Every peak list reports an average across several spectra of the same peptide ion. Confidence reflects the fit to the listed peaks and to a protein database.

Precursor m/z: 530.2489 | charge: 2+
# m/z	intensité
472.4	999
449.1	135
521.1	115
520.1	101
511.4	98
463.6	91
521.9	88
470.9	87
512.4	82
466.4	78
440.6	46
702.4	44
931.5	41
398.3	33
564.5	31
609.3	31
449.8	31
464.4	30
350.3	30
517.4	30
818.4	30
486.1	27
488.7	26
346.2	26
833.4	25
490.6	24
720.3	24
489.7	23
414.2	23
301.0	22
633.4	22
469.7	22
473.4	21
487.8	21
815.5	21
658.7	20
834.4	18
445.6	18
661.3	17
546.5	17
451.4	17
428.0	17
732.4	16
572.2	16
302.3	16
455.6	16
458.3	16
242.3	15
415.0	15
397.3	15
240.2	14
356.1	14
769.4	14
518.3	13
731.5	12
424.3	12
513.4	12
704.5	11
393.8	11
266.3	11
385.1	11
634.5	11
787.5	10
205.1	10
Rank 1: KLSS(+79.97)IM(+15.99)ER - likely, 80%; else KLS(+79.97)SIM(+15.99)ER - long shot, 15%
The peaks do not settle the modification site.
Fragment assignments (top candidate):
521.1: precursor-H2O++
511.4: b5-H3PO4
466.4: y7++
931.5: y7
398.3: b4-H3PO4
564.5: y4
609.3: b5
818.4: y6
833.4: y7-H3PO4
720.3: y6-H3PO4
633.4: y5-H3PO4
634.5: y5-H3PO4 13C
787.5: b7-H3PO4

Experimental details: The sample was obtained from Plasmodium falciparum. Ions fragmented via CID. Expect fragment mass errors of up to 0.5 m/z.